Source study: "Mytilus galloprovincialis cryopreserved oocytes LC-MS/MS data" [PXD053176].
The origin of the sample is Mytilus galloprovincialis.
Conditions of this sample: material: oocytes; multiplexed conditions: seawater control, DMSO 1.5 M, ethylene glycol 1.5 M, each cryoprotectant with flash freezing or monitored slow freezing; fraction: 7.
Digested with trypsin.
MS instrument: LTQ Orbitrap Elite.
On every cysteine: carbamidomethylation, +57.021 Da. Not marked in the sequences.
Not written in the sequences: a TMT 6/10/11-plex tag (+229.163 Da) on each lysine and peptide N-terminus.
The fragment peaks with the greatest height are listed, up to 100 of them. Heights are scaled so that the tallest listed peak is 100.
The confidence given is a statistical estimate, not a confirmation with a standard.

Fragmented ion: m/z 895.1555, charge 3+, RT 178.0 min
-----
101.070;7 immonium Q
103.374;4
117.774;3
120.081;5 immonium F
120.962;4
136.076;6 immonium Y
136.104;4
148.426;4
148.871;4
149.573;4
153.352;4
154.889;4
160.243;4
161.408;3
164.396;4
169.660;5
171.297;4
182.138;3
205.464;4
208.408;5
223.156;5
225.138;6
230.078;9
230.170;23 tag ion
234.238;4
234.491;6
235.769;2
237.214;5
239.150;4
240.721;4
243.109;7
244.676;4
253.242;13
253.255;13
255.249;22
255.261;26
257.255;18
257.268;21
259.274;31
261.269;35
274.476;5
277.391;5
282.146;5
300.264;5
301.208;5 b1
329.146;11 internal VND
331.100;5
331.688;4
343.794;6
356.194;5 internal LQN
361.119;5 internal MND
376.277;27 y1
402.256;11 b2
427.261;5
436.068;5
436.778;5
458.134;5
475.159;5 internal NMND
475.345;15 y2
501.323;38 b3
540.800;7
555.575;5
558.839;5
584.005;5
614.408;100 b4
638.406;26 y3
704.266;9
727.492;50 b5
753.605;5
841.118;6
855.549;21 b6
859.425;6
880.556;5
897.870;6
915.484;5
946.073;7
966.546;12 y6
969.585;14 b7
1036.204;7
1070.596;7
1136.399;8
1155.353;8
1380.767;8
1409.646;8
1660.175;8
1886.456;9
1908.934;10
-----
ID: ATVLLQNMNDFAAVNDVYVK [secure]
PTMs: only the fixed ones; Chemical formula: C115[13C]8H197N27[15N]2O35S; Calculated monoisotopic mass: 2682.4457 Da; Explained intensity: 44%; Protein: 2-iminobutanoate/2-iminopropanoate deaminase (MGAL_10B002689, A0A8B6FTJ1); Position in protein: 79-98; Organism: Mytilus galloprovincialis; Order not fixed by the main ion series: M8-V14, N15-V17